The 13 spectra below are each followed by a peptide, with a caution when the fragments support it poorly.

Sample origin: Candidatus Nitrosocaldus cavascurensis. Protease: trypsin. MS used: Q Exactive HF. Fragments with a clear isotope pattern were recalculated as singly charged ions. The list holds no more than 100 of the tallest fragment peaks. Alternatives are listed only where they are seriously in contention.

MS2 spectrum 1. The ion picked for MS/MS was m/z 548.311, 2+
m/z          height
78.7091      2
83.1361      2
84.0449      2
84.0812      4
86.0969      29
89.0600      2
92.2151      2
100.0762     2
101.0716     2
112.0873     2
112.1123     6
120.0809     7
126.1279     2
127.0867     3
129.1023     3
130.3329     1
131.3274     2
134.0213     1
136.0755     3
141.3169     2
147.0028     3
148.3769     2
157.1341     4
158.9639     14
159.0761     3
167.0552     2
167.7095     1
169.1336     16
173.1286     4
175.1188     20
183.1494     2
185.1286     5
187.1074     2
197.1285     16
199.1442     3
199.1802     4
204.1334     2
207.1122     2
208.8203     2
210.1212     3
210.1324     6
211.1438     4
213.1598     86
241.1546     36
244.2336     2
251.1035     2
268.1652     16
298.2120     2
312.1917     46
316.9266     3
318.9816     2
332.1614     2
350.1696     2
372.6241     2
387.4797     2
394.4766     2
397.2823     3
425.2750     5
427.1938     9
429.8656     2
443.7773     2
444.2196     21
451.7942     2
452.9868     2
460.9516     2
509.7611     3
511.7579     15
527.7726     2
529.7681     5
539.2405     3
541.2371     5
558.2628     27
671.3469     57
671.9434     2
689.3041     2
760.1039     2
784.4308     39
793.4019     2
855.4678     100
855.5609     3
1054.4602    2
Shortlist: unknown

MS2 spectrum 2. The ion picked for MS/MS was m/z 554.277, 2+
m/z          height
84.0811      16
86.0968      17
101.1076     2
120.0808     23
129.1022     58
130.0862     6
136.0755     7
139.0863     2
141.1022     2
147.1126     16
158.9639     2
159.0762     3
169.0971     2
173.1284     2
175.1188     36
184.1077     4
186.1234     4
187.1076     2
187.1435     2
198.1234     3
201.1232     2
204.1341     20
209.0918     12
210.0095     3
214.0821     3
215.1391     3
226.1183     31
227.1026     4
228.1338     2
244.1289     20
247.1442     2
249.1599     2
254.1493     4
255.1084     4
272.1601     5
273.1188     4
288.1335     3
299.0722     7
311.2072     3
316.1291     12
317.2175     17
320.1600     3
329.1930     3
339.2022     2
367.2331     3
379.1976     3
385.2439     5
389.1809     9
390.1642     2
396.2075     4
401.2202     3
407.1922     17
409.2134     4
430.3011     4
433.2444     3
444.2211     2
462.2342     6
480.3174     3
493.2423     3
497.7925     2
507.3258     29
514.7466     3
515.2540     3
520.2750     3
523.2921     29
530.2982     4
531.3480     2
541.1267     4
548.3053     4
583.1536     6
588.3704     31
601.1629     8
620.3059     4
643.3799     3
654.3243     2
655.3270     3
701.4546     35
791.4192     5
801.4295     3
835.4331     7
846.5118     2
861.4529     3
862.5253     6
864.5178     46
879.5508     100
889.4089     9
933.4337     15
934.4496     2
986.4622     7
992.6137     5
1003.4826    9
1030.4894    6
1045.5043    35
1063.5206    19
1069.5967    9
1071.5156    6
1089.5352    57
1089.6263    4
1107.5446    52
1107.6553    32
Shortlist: unassigned

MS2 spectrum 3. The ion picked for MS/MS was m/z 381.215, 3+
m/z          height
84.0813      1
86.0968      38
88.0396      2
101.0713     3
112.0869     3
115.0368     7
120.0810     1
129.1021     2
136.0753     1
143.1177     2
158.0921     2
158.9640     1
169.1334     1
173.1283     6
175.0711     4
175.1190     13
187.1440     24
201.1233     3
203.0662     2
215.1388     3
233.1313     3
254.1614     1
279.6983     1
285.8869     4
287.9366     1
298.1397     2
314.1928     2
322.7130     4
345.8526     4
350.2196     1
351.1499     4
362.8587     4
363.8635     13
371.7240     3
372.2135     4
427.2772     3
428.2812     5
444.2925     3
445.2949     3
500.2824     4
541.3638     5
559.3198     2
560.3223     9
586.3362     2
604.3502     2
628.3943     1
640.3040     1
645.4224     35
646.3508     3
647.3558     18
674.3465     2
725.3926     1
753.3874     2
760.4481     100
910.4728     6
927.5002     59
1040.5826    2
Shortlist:
1) TLPREEQLR (95%)
Mods: none | Cleavages seen: 4 of 8 | Protein match: Putative electron-transfer flavoprotein /FAD-dependent / fixCX-like protein (fixC, A0A2K5AT32) | Position in protein: 294-302 | Residues the ladder does not order: P3-R4, E5-L8
Assigned peaks: 927.5002 -> y7+ | 86.0968 -> L/I immonium | 187.1440 -> a2+ | 175.1190 -> y1+ | 910.4728 -> y7-NH3+ | 112.0869 -> R-NH3 immonium | 101.0713 -> Q immonium | 215.1388 -> b2+ | 674.3465 -> y5+ | 158.0921 -> y1-NH3+ | 1040.5826 -> y8+ | 753.3874 -> int PREEQL | 640.3040 -> int PREEQ

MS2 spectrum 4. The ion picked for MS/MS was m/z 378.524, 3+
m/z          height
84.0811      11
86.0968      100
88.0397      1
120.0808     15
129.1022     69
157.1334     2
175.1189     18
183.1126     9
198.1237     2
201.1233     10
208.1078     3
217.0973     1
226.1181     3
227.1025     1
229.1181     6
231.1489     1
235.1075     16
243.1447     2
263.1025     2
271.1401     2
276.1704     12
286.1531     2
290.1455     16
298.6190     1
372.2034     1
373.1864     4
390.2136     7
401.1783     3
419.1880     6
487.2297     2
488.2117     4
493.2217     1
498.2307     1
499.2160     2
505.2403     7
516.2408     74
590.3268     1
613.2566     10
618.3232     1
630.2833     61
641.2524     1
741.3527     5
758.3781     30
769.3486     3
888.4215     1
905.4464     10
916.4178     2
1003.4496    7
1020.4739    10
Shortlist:
1) LDFKNPEDR (99%)
Mods: none | Cleavages seen: 8 of 8 | Protein match: Protein translocase subunit SecY (secY, A0A2K5AP63) | Position in protein: 105-113 | Residues the ladder does not order: none
Assigned peaks: 86.0968 -> L/I immonium | 516.2408 -> y4+ | 630.2833 -> y5+ | 758.3781 -> y6+ | 175.1189 -> y1+ | 235.1075 -> int DF-CO | 290.1455 -> y2+ | 120.0808 -> F immonium | 276.1704 -> int FK | 84.0811 -> K-NH3 immonium | 1020.4739 -> y8+ | 613.2566 -> y5-NH3+ | 201.1233 -> a2+ | 905.4464 -> y7+ | 505.2403 -> int DFKN | 390.2136 -> int FKN | 1003.4496 -> y8-NH3+ | 229.1181 -> b2+ | 419.1880 -> y3+ | 741.3527 -> y6-NH3+ | 401.1783 -> y3-H2O+ | 263.1025 -> int DF | 499.2160 -> y4-NH3+ | 243.1447 -> int KN | 498.2307 -> y4-H2O+ | 618.3232 -> b5+ | 888.4215 -> y7-NH3+ | 88.0397 -> D immonium | 590.3268 -> a5+ | 227.1025 -> int PE

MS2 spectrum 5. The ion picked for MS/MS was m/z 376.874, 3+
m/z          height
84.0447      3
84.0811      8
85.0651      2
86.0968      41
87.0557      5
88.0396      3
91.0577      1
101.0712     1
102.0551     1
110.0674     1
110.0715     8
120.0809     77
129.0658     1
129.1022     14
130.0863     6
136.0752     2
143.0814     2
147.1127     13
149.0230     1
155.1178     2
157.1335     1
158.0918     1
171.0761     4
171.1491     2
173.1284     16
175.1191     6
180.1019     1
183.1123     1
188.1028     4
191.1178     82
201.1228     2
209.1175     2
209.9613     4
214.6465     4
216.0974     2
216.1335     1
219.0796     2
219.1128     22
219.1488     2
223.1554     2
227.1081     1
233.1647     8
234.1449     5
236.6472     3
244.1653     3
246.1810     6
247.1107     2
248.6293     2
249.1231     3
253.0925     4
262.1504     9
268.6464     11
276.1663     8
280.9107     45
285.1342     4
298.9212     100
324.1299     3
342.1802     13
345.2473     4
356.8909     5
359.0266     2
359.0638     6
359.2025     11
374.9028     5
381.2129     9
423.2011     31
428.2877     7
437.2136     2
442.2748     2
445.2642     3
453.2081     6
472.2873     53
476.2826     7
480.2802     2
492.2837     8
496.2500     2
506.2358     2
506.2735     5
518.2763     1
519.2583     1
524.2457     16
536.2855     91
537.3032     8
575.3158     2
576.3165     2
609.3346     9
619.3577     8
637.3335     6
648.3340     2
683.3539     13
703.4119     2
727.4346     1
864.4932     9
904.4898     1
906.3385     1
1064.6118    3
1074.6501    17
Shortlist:
1) SIHDAIM(ox)VVK (90%)
Mods: oxidation on M7 | Cleavages seen: 7 of 9 | Protein match: Thermosome subunit (ths, A0A2K5ANY4) | Position in protein: 395-404 | Residues the ladder does not order: S1-I2, H3-D4
Assigned peaks: 86.0968 -> L/I immonium | 173.1284 -> y3++ | 524.2457 -> b5+ | 129.1022 -> y1-H2O+ | 147.1127 -> y1+ | 864.4932 -> y8-CH4SO+ | 609.3346 -> a6+ | 84.0811 -> K-NH3 immonium | 110.0715 -> H immonium | 492.2837 -> y4+ | 428.2877 -> y4-CH4SO+ | 246.1810 -> y2+ | 130.0863 -> y1-NH3+ | 637.3335 -> b6+ | 453.2081 -> b4+ | 345.2473 -> y3+ | 88.0396 -> D immonium | 201.1228 -> b2+ | 496.2500 -> a5+ | 506.2358 -> b5-H2O+ | 227.1081 -> b4++ | 183.1123 -> b2-H2O+ | 727.4346 -> y7-CH4SO+

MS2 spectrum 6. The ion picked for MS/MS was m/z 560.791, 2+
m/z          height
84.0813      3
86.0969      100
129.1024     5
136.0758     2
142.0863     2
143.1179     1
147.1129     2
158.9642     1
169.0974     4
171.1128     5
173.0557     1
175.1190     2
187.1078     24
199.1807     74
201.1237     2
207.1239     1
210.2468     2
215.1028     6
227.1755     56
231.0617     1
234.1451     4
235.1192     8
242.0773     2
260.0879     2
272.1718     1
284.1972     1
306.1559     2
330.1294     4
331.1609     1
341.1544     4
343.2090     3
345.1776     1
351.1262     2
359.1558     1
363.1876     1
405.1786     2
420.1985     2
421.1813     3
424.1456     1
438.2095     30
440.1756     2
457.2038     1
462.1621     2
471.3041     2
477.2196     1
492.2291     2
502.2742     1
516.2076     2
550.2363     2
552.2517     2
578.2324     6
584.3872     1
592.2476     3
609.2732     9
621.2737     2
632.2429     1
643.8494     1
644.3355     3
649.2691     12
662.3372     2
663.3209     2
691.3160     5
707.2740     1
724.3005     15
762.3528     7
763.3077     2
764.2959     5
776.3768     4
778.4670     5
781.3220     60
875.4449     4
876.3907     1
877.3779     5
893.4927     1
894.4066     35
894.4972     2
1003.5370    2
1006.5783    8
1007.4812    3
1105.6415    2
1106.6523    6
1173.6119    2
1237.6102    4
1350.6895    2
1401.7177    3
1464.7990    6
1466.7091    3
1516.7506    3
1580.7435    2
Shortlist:
1) LLMGM(ox)PVESK (85%)
2) LLM(ox)GMPVESK (15%)
Mods: oxidation on M5 | Cleavages seen: 5 of 9 | Protein match: Anhydromevalonate phosphate decarboxylase (NCAV_0139, A0A2K5AP11) | Position in protein: 302-311 | Residues the ladder does not order: M3-V7
Assigned peaks (top candidate): 86.0969 -> L/I immonium | 199.1807 -> a2+ | 227.1755 -> b2+ | 894.4066 -> y8+ | 877.3779 -> y8-NH3+ | 129.1024 -> y1-H2O+ | 234.1451 -> y2+ | 84.0813 -> K-NH3 immonium | 1007.4812 -> y9+ | 147.1129 -> y1+ | 876.3907 -> y8-H2O+ | 345.1776 -> y3-H2O+ | 363.1876 -> y3+

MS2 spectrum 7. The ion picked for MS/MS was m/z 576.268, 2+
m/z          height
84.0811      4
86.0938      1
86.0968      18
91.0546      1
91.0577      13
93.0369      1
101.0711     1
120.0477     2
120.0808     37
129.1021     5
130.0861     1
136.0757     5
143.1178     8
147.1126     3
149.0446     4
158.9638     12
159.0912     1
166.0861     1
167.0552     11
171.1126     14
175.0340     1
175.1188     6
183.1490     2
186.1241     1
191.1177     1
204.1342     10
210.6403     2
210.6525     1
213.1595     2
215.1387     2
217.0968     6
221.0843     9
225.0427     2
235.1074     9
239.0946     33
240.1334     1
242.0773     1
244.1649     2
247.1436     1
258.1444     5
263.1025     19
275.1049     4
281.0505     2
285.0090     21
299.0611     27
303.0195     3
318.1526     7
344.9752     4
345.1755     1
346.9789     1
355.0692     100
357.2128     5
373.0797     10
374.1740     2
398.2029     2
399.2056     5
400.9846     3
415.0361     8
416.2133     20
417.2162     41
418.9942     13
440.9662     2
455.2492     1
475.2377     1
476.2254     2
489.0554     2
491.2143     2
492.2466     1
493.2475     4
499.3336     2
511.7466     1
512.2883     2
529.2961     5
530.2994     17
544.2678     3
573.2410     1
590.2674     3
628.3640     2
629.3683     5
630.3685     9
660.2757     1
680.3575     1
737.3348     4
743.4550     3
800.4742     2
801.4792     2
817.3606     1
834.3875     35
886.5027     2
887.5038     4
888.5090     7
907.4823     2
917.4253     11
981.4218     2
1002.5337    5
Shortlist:
1) AVM(ox)PFNWDR (99%)
Mods: oxidation on M3 | Cleavages seen: 6 of 8 | Protein match: Putative S-layer domain protein (NCAV_1577, A0A2K5ASX3) | Position in protein: 220-228 | Residues the ladder does not order: A1-V2, W7-D8
Assigned peaks: 120.0808 -> F immonium | 834.3875 -> y6+ | 171.1126 -> b2+ | 917.4253 -> y7-CH4SO+ | 143.1178 -> a2+ | 175.1188 -> y1+ | 737.3348 -> y5+ | 590.2674 -> y4+ | 544.2678 -> precursor-CH4SO++ | 491.2143 -> y7++ | 476.2254 -> y3+ | 981.4218 -> y7+ | 573.2410 -> y4-NH3+ | 817.3606 -> y6-NH3+ | 159.0912 -> W immonium

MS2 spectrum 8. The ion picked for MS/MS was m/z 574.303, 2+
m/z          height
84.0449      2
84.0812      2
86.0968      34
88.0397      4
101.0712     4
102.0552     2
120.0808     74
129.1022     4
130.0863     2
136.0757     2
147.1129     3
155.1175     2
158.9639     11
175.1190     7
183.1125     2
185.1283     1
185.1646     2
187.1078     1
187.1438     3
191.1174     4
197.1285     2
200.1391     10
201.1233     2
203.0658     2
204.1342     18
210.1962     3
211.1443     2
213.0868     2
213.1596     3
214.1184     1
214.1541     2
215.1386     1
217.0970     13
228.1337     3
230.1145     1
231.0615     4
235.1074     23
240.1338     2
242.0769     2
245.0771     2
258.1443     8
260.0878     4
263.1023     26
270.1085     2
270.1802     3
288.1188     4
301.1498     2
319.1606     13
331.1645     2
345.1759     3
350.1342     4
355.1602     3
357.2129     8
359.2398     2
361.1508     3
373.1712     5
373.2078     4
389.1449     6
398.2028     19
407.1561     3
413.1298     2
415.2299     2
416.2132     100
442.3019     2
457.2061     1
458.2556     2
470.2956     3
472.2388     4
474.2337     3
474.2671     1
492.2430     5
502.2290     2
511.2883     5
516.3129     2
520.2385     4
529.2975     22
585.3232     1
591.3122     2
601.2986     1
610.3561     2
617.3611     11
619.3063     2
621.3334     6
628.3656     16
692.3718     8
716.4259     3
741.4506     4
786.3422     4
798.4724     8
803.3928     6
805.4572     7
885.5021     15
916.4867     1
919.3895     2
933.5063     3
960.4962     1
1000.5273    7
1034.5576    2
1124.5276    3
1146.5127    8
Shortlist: no reliable match

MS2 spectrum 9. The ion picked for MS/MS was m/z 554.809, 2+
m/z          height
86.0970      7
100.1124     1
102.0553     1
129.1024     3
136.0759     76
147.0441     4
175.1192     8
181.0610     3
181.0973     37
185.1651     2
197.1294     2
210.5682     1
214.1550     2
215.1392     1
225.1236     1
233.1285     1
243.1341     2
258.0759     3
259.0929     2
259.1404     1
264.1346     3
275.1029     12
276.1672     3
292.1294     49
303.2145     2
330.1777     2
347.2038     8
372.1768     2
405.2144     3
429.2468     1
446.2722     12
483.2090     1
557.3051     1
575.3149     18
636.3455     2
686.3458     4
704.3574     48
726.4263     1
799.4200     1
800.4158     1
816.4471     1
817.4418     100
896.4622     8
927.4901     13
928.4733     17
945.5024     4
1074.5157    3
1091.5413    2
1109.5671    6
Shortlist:
1) VIPYFADKR (65%)
Assigned peaks: 136.0759 -> Y immonium | 896.4622 -> y7+ | 175.1192 -> y1+ | 86.0970 -> L/I immonium | 636.3455 -> y5+ | 185.1651 -> a2+ | 303.2145 -> y2+

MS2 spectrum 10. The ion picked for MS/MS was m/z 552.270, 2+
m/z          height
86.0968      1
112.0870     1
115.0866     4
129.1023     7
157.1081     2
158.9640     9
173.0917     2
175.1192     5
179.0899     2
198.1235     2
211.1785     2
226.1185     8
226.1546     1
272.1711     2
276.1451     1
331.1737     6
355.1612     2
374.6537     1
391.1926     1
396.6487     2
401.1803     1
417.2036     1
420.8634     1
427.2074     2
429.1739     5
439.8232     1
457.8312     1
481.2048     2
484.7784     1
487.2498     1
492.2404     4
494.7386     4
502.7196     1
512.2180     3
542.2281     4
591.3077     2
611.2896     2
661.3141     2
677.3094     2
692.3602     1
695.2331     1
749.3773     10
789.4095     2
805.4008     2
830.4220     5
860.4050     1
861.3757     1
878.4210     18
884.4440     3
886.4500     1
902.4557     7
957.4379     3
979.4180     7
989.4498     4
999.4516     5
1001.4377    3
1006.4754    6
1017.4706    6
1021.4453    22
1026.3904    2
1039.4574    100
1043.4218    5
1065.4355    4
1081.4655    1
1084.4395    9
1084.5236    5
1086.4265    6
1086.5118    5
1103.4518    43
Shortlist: no reliable match

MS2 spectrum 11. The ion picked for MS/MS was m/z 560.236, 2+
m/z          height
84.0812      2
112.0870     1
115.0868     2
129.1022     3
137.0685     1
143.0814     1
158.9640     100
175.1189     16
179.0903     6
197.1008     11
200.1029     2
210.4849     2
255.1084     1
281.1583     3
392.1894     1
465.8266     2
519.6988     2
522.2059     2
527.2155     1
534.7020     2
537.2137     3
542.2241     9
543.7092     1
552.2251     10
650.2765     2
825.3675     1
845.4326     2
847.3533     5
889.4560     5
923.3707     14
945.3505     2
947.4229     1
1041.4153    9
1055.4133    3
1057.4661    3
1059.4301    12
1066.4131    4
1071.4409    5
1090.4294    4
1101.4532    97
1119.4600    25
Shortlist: no peptide assigned

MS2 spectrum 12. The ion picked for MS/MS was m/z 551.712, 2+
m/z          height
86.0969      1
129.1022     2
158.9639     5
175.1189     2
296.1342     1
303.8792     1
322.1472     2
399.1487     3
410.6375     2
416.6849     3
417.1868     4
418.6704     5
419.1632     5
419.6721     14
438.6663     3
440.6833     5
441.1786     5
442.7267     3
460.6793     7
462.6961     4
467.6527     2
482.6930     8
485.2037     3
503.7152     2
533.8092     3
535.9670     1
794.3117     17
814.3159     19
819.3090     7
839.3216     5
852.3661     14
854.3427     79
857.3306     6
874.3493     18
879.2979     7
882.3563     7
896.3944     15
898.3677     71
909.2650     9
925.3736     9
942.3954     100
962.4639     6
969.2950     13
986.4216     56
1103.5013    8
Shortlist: unassigned

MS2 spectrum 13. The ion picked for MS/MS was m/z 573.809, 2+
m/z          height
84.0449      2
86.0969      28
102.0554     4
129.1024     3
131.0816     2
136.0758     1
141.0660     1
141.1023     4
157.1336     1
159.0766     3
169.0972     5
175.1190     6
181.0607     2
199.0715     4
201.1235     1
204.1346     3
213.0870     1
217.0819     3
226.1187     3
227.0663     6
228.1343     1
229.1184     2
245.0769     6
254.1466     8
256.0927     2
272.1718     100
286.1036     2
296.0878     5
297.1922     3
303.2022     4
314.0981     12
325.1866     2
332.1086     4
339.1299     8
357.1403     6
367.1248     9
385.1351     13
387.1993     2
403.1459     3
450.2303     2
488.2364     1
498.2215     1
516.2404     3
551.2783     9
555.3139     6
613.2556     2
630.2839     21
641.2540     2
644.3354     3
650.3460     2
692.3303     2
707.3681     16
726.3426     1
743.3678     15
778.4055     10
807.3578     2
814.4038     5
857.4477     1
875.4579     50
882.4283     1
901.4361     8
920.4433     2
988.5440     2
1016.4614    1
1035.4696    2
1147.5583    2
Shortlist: unassigned